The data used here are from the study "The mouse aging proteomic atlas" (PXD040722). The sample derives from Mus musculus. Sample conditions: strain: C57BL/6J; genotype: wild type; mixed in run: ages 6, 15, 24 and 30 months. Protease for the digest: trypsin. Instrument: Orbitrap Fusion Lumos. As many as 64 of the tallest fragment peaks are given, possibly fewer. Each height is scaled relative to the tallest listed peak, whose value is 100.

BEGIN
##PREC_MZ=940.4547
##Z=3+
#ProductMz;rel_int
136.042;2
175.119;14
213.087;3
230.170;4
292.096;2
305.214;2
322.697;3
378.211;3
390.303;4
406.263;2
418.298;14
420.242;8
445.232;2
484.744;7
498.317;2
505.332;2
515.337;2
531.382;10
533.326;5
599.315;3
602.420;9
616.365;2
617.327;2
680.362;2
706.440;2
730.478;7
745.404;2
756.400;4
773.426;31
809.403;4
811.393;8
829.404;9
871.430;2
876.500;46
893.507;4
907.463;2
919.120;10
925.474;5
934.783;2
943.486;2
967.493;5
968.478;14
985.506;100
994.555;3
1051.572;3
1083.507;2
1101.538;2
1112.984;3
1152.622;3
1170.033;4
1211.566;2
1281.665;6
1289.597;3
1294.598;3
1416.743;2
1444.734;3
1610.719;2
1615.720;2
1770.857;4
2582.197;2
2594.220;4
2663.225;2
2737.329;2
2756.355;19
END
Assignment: (+304.21)-ILAQM(+31.99)TGTEYM(+15.99)QDPDEEALRR (good)
Theoretical neutral mass: 2818.3438 Da
Error: -0.5 ppm
Share of listed intensity explained: 64%
Cleavages seen: 15 of 20
Protein: LIM domain-binding protein 3 (Ldb3, Q9JKS4)
Location: 274-294
Residues the ladder does not order: M11-D13, P14-D15, A18-R20
Fragment annotation: y8 (985.506); y6 (773.426); b1 (418.298); y1 (175.119); y8-NH3 (968.478); b2 (531.382); parent-CH4SO³⁺ (919.120); b3 (602.420); b4 (730.478); y8-NH3²⁺ (484.744); b9 (1281.665); y8-H2O (967.493); b5 (893.507); b13-CH4SO (1770.857); a1 (390.303); y6-NH3 (756.400); b7 (1051.572); b10 (1444.734); y6-H2O²⁺ (378.211); b6 (994.555); DP internal (213.087); y5²⁺ (322.697); b8 (1152.622); y10-NH3 (1211.566); whole tag (305.214); y4 (515.337); y4-NH3 (498.317); a10 (1416.743); y9-NH3 (1083.507); parent-NH3³⁺ (934.783); QM(+31.99) internal (292.096); y7-NH3 (871.430)